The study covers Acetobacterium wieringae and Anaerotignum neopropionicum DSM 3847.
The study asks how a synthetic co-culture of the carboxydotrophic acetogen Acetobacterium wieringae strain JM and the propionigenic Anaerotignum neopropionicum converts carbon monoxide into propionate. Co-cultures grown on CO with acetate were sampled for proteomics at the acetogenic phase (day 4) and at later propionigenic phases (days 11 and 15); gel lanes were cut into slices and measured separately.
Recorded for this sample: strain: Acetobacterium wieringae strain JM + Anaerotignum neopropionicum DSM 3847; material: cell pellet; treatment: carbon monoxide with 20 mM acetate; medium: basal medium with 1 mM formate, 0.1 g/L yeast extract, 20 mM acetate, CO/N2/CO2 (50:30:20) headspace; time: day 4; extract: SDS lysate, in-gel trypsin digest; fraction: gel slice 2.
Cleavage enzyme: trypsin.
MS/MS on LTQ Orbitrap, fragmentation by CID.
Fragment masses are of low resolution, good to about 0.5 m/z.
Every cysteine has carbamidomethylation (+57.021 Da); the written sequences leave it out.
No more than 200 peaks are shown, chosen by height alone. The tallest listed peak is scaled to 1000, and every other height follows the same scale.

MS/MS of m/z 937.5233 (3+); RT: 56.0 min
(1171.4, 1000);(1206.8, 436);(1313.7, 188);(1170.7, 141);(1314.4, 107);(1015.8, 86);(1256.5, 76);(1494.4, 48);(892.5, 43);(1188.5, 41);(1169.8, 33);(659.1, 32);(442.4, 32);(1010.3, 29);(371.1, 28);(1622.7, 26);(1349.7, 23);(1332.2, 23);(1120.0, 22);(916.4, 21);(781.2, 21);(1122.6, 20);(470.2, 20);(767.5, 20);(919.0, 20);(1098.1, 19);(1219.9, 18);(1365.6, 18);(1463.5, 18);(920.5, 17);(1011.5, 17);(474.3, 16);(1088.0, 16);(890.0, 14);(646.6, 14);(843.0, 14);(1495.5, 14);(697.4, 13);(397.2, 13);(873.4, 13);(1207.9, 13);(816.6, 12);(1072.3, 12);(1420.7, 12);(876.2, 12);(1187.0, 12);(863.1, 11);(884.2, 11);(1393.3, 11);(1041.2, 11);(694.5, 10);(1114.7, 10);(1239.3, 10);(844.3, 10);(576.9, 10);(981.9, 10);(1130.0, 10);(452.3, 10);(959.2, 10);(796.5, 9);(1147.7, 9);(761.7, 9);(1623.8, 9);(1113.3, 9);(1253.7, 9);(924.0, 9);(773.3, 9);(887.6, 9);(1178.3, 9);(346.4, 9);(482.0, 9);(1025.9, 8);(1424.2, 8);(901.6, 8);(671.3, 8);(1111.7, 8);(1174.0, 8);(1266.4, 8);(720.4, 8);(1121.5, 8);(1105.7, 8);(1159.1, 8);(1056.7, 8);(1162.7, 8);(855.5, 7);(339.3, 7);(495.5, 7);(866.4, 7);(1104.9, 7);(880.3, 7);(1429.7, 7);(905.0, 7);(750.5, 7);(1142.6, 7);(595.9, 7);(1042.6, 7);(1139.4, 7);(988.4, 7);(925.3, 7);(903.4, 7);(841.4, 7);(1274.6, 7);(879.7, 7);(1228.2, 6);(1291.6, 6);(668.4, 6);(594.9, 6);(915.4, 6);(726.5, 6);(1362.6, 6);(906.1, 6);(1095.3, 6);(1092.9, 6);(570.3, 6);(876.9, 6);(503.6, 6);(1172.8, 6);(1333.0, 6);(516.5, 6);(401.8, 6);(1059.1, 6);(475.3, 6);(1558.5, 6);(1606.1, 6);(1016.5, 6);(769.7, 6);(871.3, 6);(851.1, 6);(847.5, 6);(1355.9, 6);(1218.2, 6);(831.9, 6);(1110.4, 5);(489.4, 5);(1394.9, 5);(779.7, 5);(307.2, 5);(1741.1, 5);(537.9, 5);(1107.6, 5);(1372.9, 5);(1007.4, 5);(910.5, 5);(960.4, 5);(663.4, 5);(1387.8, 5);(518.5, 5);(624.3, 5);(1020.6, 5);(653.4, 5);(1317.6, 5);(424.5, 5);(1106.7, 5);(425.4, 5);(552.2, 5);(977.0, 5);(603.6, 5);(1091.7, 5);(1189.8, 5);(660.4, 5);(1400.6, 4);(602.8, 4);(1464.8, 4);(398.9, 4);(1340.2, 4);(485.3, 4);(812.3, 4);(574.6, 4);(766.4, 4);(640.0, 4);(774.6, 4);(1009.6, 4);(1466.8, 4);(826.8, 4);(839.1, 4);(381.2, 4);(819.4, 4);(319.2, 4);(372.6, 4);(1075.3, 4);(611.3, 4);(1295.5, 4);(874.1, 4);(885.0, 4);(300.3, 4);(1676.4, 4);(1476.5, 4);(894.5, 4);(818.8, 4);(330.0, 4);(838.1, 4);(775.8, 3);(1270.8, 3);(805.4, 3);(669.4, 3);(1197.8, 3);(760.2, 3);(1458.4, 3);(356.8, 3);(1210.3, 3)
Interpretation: LADVAPTLLDLMGLAKPAQMTGETLIK
Confidence in the match: 99%
Chemical formula: C125H216N30O38S2 | Monoisotopic mass: 2809.5333 Da | Precursor mass error: +5.2 ppm | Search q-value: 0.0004 | Stretches of unproven order: P6-L8, L9-A15, P17-K27
Annotated peaks: 1188.5 [y11]; 659.1 [y12^2 +K]; 1015.8 [y19^2]; 1171.4 [y22^2 +PTL]; 1206.8 [y23^2 +A]; 1256.5 [y24^2 +V]; 1313.7 [y25^2 +D]; 1349.7 [y26^2 +A]; 470.2 [b5]; 1622.7 [b16]; 371.1 [a4]; 1623.8 [b16+i]